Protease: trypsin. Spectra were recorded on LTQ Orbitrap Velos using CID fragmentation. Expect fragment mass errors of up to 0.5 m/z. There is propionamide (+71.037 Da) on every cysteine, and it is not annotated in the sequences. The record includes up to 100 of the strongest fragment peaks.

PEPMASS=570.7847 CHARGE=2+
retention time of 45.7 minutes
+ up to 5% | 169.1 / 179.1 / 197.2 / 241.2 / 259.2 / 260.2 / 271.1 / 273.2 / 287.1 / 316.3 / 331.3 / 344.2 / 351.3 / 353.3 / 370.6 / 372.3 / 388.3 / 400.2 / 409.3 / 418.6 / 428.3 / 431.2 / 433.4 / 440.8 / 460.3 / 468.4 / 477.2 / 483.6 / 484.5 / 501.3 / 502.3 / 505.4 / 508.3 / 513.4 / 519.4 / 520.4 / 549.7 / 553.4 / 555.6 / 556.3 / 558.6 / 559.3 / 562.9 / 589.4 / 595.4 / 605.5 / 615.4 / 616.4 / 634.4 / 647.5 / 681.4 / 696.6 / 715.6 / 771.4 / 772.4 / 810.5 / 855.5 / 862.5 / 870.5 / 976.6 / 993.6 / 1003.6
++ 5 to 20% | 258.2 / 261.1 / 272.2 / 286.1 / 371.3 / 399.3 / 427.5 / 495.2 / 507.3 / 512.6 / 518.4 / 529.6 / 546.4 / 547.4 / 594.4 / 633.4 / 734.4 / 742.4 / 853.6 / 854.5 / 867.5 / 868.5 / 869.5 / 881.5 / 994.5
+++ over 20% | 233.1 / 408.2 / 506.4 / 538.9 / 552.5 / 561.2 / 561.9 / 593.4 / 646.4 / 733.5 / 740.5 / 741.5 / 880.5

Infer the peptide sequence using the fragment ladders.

For precursor m/z 570.7847 and charge 2+: neutral mass 1139.555 Da.

y series, read from the C-terminus, beginning at water plus a proton (19.018):
y2 260.2: +241.2 = a gap that fits K/Q + L/I (order open)
y3 331.3: +71.1 = A
y4 460.3: +129.0 = E
y5 589.4: +129.1 = E
y6 646.4: +57.0 = G
y7 733.5: +87.1 = S
y8 880.5: +147.0 = F
y9 993.6: +113.1 = L/I
Between the last y ion and the whole peptide (MH+): 147.0 = possibly F, or M(+15.99)

From a start of one proton (1.007), the b ions read from the N-terminal end:
b2 261.1: +260.1 = a gap that fits E + M, or F + L/I, or L/I + M(+15.99), or P + Y (order open)
b3 408.2: +147.1 = F
b4 495.2: +87.0 = S
b? 810.5: +315.3 = a gap that fits E + W (order open)
b? 994.5: +184.0 = a gap that fits A + L/I, or P + S (order open)
What remains between the final b ion and the whole peptide (MH+, less water)? 128.1 = K/Q

Joining the ladders at b 994.5 and y 260.2: 113.1 = L/I

Combined: <147.0>LFSGEEAL(K/Q). These steps give only the mass of each gap. L is written for L/I.

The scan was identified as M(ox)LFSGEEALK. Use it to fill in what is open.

147.0 Da is M(ox), whose residues add up to 147.035.
Whole peptide: calculated 1139.553 Da, measured 1139.555.

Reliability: 0.99
Peak assignments: 880.5 y8 | 733.5 y7 | 561.9 precursor-H2O(2+) | 408.2 b3 | 646.4 y6 | 233.1 a2 | 261.1 b2 | 994.5 b9 | 495.2 b4 | 734.4 y7 iso1 | 862.5 y8-H2O | 460.3 y4 | 993.6 y9 | 589.4 y5 | 409.3 b3 iso1 | 810.5 b7 | 260.2 y2 | 477.2 b4-H2O | 647.5 y6 iso1 | 331.3 y3